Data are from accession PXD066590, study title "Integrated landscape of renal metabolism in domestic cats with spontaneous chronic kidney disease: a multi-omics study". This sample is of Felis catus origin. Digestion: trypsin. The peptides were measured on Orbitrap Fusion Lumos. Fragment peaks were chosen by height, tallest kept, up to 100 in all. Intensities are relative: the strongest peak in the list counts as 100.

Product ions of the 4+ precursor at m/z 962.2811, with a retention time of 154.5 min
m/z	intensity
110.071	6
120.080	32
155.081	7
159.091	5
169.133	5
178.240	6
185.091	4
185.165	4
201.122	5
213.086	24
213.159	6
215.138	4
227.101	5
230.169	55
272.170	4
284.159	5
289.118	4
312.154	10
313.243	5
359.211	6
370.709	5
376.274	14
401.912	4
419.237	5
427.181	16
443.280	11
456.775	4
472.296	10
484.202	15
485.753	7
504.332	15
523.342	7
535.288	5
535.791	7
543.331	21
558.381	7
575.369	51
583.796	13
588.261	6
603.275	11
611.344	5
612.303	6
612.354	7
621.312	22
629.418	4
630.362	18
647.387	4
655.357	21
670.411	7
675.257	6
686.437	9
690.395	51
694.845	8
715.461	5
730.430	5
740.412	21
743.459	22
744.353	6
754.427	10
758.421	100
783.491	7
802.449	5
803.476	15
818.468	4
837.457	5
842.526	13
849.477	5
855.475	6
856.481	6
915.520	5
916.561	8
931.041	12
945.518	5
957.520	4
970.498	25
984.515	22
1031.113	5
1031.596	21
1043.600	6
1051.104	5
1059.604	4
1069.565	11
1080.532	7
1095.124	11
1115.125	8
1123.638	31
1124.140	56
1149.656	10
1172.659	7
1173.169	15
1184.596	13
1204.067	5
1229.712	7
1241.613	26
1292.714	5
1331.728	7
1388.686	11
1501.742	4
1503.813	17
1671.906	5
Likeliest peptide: [TMT6plex]-ELASQPDVDGFLVGGASLK[TMT6plex]PEFVDIIN[Deamidated]AK[TMT6plex]Q
Confidence: 99%
Modified residues: a TMT 6/10/11-plex tag on the N-terminus, a TMT 6/10/11-plex tag on K19, deamidation on N27 and a TMT 6/10/11-plex tag on K29; Error: -3.1 ppm; Taxon: Felis catus; Stretches of unproven order: G15-L18, P20-V23, K29-Q30
Ion assignments:
- 120.08: immonium F
- 185.09: int(PD-CO)
- 185.17: int(LV-CO)
- 201.12: int(SL)
- 213.09: int(PD)
- 213.16: int(LV)
- 227.10: int(PE)
- 230.17: whole tag
- 312.15: int(PDV)
- 359.21: b1
- 427.18: int(PDVD)
- 472.30: b2
- 484.20: int(PDVDG)
- 504.33: y2
- 543.33: b3
- 558.38: int(SLK[TMT6plex])
- 575.37: y3
- 588.26: int(PEFVD)
- 612.35: b4-H2O
- 629.42: int(ASLK[TMT6plex])
- 630.36: b4
- 690.40: y4
- 730.43: a5
- 740.41: b5-H2O
- 758.42: b5
- 803.48: y5
- 837.46: b6-H2O
- 855.48: b6
- 916.56: y6
- 931.04: y12(2+)
- 970.50: b7
- 1031.60: y7
- 1069.57: b8
- 1095.12: y16(2+)
- 1115.13: y17-NH3(2+)
- 1123.64: y17(2+)
- 1124.14: y17(2+) M+1
- 1173.17: y18(2+)
- 1184.60: b9
- 1229.71: y19(2+)
- 1241.61: b10
- 1388.69: b11
- 1503.81: y11
- 1671.91: b28(2+)